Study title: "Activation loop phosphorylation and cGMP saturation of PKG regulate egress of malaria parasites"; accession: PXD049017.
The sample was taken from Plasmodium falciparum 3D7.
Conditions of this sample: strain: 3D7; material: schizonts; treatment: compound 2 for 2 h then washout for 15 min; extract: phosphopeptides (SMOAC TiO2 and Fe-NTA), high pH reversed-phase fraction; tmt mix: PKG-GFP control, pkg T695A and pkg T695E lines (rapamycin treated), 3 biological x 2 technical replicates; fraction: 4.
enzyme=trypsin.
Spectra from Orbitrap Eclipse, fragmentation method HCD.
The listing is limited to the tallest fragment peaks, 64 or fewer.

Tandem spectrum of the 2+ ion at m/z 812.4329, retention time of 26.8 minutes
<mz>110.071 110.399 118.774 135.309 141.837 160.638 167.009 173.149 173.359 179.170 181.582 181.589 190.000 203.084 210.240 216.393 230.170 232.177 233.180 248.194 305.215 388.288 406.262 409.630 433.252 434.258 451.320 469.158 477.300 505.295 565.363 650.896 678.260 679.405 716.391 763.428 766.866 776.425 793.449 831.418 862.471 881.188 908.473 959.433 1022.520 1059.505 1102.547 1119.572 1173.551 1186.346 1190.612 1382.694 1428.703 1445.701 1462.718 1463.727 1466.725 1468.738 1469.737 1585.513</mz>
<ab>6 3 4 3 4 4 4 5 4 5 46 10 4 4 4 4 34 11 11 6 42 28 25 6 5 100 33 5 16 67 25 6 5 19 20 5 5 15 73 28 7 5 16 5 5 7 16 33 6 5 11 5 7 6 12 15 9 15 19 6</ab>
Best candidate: [TMTpro]-EAPNN[Deamidated]NNNK[TMTpro]
Probability correct: 0.99
Competing matches: nothing close
Mods: a TMTpro tag on the N-terminus, deamidation on N5 and a TMTpro tag on K9; Elemental formula: C55[13C]14H112N16[15N]4O24; Precursor mass error: +0.2 ppm; Backbone bonds with an ion: 8 of 8; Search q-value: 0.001; Species: Plasmodium falciparum; Order not fixed by the main ion series: none
Peak annotations:
- intact tag, 305.215
- a1, 406.262
- b1, 434.258
- y1, 451.320
- a2, 477.300
- b2, 505.295
- y2, 565.363
- y3, 679.405
- b4, 716.391
- y4-NH3, 776.425
- y4, 793.449
- b5, 831.418
- y5, 908.473
- y6, 1022.520
- b7, 1059.505
- y7-NH3, 1102.547
- y7, 1119.572
- b8, 1173.551
- y8, 1190.612